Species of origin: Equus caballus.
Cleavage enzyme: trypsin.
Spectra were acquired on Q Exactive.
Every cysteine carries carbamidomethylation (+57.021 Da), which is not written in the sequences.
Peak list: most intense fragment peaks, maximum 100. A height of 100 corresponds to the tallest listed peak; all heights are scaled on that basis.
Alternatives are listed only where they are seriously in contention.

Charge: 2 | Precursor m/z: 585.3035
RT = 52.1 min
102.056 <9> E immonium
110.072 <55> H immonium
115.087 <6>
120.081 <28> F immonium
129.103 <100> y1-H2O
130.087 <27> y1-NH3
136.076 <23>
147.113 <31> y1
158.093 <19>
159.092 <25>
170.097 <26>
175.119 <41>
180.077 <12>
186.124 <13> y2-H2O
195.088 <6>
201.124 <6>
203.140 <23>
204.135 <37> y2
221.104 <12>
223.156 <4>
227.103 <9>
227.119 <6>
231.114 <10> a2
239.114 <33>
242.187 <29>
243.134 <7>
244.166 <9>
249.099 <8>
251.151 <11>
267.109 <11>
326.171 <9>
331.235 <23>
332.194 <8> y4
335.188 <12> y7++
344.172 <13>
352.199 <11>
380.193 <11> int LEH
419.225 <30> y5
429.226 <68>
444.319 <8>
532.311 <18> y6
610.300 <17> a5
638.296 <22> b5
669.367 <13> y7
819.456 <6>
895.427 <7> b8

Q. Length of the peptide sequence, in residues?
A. Residues: 11.

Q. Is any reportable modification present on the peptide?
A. Yes. On the peptide: cyclisation to pyroglutamate on the N-terminus.

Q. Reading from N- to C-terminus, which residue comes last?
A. K = lysine.

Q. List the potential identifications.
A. (pyro)-QFLEHLSGAGK
Match confidence: 99%
Not ruled out: none

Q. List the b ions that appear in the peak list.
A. b5 and b8.

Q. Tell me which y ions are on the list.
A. y1, y2, y4, y5, y6 and y7.

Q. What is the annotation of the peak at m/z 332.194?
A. The ion y4 gives the peak at m/z 332.194; it corresponds to the last 4 residues (GAGK), charge 1+.

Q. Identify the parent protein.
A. ATP-dependent 6-phosphofructokinase (PFKP, A0A3Q2H4G7), residues 16 to 26.